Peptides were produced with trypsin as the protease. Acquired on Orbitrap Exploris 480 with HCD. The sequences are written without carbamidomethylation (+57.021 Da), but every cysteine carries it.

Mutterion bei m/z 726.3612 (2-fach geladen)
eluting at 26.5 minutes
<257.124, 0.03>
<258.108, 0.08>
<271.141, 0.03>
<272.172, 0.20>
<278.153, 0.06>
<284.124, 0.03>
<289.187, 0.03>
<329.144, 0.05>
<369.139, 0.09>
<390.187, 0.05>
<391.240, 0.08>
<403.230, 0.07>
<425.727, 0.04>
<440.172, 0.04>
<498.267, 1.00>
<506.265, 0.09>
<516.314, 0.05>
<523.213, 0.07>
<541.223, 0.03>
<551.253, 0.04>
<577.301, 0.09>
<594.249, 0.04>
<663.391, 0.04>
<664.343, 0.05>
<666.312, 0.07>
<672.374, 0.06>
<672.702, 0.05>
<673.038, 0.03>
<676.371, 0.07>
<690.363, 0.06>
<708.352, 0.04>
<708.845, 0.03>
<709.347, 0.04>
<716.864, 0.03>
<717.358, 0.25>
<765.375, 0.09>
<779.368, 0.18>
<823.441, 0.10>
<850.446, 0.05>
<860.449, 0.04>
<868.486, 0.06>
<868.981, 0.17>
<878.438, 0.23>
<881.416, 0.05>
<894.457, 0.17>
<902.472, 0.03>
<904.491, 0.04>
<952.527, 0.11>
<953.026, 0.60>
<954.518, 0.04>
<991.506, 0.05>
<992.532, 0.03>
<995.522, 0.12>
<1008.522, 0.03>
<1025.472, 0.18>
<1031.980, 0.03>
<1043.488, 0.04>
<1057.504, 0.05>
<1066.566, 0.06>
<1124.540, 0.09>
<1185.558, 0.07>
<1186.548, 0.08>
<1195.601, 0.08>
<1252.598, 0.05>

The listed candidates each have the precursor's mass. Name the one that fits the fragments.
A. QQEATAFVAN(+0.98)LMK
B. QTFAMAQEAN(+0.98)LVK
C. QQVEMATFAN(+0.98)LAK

Choice A (QQEATAFVAN(+0.98)LMK). Tally of matched b and y ions: 11 for A, 0 for B and 2 for C.

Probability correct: 99%
Fragment matches:
278.15: y2+
391.24: y3+
506.27: y4+
577.30: y5+
676.37: y6+
823.44: y7+
995.52: y9+
498.27: y9++
1066.57: y10+
1195.60: y11+
257.12: b2+
369.14: b3-NH3+
440.17: b4-NH3+
541.22: b5-NH3+
1043.49: b10-H2O+
717.36: p-H2O++
329.14: int(QEA)